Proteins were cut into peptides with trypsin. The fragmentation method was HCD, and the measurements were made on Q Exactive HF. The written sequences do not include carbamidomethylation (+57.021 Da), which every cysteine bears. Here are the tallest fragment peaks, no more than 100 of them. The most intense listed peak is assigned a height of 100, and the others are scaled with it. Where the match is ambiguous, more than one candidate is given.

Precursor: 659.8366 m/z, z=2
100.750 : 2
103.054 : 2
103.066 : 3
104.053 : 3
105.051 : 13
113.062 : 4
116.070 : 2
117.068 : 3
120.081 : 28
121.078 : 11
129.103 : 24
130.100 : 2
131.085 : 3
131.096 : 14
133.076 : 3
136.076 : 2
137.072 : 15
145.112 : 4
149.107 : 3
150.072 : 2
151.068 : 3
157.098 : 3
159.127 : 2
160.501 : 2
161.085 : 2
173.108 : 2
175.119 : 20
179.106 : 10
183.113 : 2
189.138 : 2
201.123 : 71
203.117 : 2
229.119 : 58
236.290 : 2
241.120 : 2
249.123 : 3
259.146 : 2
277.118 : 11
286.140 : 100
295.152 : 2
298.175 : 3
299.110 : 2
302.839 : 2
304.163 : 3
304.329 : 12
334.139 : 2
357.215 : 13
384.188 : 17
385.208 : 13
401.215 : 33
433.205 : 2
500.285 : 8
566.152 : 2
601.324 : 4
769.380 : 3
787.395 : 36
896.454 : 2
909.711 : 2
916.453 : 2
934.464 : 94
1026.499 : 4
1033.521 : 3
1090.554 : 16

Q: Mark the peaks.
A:
286.140  b3
934.464  y8
201.123  a2
229.119  b2
787.395  y7
401.215  y3
120.081  F immonium
129.103  int. GV-CO
175.119  y1
384.188  y3-NH3
1090.554  y10
385.208  b4
357.215  a4
277.118  int. FE
500.285  y4
769.380  y7-H2O
304.163  y2
298.175  int. TVP
249.123  int. FE-CO
157.098  int. GV
334.139  int. FEG
916.453  y8-H2O

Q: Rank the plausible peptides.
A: DLGVFEGTVPER (confident)

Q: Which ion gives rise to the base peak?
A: The peak at m/z 286.140 belongs to b3, i.e. the first 3 residues (DLG), charge 1+.

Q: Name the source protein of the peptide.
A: AGAP003340-PA (5667483, A7UTC3), residues 48 to 59.